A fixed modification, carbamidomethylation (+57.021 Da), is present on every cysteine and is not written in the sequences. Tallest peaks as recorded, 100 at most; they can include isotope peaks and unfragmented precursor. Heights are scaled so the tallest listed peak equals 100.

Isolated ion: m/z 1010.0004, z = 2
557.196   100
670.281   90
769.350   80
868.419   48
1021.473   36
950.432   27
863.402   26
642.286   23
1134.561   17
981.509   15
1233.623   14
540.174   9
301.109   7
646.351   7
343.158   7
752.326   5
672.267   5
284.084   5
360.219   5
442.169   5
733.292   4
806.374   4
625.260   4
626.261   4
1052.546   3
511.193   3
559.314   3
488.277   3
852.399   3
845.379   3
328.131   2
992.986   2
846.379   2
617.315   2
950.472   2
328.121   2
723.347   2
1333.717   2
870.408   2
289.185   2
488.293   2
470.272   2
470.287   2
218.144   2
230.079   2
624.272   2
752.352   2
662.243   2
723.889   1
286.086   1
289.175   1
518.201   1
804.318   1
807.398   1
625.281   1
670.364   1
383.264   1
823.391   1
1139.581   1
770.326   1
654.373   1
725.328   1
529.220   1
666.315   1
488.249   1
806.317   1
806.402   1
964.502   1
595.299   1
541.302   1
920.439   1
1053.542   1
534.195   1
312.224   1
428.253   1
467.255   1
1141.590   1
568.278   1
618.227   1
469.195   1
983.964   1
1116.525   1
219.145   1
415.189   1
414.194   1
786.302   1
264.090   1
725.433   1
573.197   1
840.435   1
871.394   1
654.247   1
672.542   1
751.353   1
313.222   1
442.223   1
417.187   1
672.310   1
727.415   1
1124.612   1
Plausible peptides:
* CIANDIVVIASGCSAQAAAK (prob. 0.99)
Molecular formula: C83H143N25O29S2; Calculated mass: 2017.9925 Da; Precursor mass error: -3.1 ppm; Residues the ladder does not order: C1-V7, A18-K20
Peak annotations:
289.185	y3
343.158	internal-NDI
360.219	y4
383.264	internal-VVIA
414.194	internal-IAND
442.169	b4-17
488.277	y5
557.196	b5-17
559.314	y6
617.315	y13^2+
646.351	y7
670.281	b6-17
769.350	b7-17
806.374	y8
845.379	y9-18
846.379	y9-18 isotope
863.402	y9
868.419	b8-17
950.432	y10
981.509	b9-17
1021.473	y11
1052.546	b10-17
1053.542	b10-17 isotope
1116.525	y12-18
1134.561	y12
1139.581	b11-17
1233.623	y13

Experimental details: Cleavage enzyme: trypsin.